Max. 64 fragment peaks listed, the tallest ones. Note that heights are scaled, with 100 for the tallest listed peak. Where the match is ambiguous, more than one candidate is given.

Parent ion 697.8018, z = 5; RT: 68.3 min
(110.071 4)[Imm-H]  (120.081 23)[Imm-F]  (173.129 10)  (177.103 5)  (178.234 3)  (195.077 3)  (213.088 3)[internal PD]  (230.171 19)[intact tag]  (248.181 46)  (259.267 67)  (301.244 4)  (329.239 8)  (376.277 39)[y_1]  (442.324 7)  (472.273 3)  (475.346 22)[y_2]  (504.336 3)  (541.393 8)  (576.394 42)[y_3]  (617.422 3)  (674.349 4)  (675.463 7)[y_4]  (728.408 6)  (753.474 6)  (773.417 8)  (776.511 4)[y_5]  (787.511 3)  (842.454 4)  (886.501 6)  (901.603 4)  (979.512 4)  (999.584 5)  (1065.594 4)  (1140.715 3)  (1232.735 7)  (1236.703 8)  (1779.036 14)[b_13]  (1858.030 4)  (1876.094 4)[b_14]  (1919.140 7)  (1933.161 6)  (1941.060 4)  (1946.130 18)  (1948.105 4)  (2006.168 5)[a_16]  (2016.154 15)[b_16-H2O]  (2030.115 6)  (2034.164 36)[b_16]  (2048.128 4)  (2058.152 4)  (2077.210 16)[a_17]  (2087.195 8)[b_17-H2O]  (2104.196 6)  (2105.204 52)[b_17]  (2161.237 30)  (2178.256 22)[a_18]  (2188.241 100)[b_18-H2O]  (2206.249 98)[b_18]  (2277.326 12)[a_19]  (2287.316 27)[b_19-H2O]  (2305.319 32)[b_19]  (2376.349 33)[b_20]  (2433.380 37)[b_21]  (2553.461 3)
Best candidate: [TMT6plex]-TK[TMT6plex]VIVPDSAHGTNPASATVAGFETVTVK[TMT6plex] [90%]
Modified residues: a TMT 6/10/11-plex tag on the N-terminus, a TMT 6/10/11-plex tag on K2 and a TMT 6/10/11-plex tag on K28
Monoisotopic mass: 3483.9546 Da
Precursor mass error: +5.2 ppm
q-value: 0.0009
Protein match: Probable glycine dehydrogenase (decarboxylating) subunit 2 (gcvPB, P54377)
Observed mass: 3483.973 Da

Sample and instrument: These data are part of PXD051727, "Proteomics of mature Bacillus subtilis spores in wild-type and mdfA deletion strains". The origin of the sample is Bacillus subtilis PY79. Spores lysed in 8 M urea, reduced with TCEP, alkylated with chloroacetamide, digested with LysC and trypsin, C18 desalted, TMT10plex labelled, high-pH reversed-phase fractionated into 8 fractions; nano-UPLC C18 with Orbitrap Fusion Lumos HCD data-dependent acquisition. Recorded for this sample: strain: PY79; material: mature spores; extract: high pH reversed-phase peptide fraction; fraction: 8. Digestion: trypsin.